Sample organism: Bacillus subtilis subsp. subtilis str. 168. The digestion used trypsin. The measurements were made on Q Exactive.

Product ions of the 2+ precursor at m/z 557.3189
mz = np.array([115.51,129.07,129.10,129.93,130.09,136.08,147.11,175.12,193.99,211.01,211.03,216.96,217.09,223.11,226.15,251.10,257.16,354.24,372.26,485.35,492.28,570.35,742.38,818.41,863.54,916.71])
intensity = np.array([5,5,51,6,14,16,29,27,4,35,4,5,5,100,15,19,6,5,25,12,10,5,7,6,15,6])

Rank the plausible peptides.
1) SYSYKLPKK: 99%

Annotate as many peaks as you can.
y1-H2O: 129.10
y1-NH3: 130.09
Y immonium: 136.08
y1: 147.11
a2: 223.11
internal-PK: 226.15
b2: 251.10
y3: 372.26
y4: 485.35
internal-SYKL: 492.28
b6: 742.38
y7: 863.54